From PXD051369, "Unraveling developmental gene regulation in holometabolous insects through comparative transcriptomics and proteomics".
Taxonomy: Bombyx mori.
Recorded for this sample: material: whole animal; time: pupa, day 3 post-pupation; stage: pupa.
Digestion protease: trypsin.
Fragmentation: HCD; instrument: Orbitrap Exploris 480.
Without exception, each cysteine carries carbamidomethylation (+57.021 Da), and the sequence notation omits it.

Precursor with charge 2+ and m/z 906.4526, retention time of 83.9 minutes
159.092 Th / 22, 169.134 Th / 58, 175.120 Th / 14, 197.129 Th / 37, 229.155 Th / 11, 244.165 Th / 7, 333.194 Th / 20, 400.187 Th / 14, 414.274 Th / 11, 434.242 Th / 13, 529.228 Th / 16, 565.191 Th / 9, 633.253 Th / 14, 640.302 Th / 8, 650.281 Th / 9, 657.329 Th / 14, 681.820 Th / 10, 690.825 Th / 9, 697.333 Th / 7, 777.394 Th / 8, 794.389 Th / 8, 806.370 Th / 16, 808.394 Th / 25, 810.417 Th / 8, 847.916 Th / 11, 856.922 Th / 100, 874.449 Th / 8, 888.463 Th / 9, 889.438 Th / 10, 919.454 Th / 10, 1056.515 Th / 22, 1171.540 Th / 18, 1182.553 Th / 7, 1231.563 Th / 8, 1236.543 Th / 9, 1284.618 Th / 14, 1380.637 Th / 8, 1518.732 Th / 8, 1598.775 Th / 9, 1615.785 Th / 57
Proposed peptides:
1. VPPSFIDHINEETWK (almost certain)
Modified residues: none | Precursor error: +0.9 ppm | Explained intensity: 67% | Bond coverage: 10 of 14 | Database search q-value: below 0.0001 | Precursor neutral mass: 1810.891 Da | Residues the ladder does not order: S4-F5, N10-E12, W14-K15
Peak identities:
159.092 Th / 22 = imm W, 169.134 Th / 58 = a2, 175.120 Th / 14 = ?, 197.129 Th / 37 = b2, 229.155 Th / 11 = ?, 244.165 Th / 7 = ?, 333.194 Th / 20 = y2, 400.187 Th / 14 = ?, 414.274 Th / 11 = ?, 434.242 Th / 13 = y3, 529.228 Th / 16 = ?, 565.191 Th / 9 = ?, 633.253 Th / 14 = ?, 640.302 Th / 8 = ?, 650.281 Th / 9 = ?, 657.329 Th / 14 = int(PPSFID), 681.820 Th / 10 = ?, 690.825 Th / 9 = ?, 697.333 Th / 7 = int(PSFIDH), 777.394 Th / 8 = ?, 794.389 Th / 8 = ?, 806.370 Th / 16 = y6, 808.394 Th / 25 = y13^2+, 810.417 Th / 8 = ?, 847.916 Th / 11 = y14-H2O^2+, 856.922 Th / 100 = y14^2+, 874.449 Th / 8 = ?, 888.463 Th / 9 = ?, 889.438 Th / 10 = ?, 919.454 Th / 10 = y7, 1056.515 Th / 22 = y8, 1171.540 Th / 18 = y9, 1182.553 Th / 7 = ?, 1231.563 Th / 8 = ?, 1236.543 Th / 9 = ?, 1284.618 Th / 14 = y10, 1380.637 Th / 8 = ?, 1518.732 Th / 8 = y12, 1598.775 Th / 9 = ?, 1615.785 Th / 57 = y13